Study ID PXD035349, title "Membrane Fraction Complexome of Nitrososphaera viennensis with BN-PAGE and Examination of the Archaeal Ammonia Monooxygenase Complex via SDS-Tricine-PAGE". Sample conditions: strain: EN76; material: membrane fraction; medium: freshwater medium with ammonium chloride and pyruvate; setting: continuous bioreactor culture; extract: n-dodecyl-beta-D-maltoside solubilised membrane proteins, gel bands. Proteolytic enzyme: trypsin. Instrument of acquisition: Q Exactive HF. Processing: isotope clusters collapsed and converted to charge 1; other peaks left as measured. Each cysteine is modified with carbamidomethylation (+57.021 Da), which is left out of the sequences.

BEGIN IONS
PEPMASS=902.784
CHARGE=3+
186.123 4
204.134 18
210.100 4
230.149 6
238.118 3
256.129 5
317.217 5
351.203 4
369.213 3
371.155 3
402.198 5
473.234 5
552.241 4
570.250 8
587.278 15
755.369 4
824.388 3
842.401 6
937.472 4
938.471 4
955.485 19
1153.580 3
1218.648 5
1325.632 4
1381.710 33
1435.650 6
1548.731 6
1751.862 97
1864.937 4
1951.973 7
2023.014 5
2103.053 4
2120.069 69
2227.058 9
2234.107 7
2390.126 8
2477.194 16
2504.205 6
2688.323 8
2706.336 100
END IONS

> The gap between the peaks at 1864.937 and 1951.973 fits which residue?
The distance between the peaks is 87.036, which fits the residue mass of serine (S), 87.032.

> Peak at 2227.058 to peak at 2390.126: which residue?
Delta = 163.068; match: tyrosine (Y) (residue mass 163.063).

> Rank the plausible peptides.
1) TKGDANPASIPGTDYPIREENYIGK | confident

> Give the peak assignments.
186.12: y2-H2O | 204.13: y2 | 230.15: b2 | 238.12: PAS-H2O internal | 256.13: PAS internal | 317.22: y3 | 369.21: PASI internal | 371.16: PGTD internal | 402.20: b4 | 473.23: b5 | 570.25: b6-NH3 | 587.28: b6 | 755.37: b8 | 824.39: b9-H2O | 842.40: b9 | 937.47: b10-H2O | 938.47: b10-H2O isotope | 955.49: b10 | 1218.65: y10 | 1325.63: b14 | 1381.71: y11 | 1751.86: y15 | 1864.94: y16 | 1951.97: y17 | 2023.01: y18 | 2103.05: y19-NH3 | 2120.07: y19 | 2227.06: b21 | 2234.11: y20 | 2390.13: b22 | 2477.19: y23 | 2706.34: precursor

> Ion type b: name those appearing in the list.
b2, b4, b5, b6, b8, b9, b10, b14, b21 and b22.

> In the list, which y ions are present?
y2, y3, y10, y11, y15, y16, y17, y18, y19, y20 and y23.

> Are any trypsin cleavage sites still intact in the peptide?
Yes, 2; the enzyme did not cut after K2 and R18.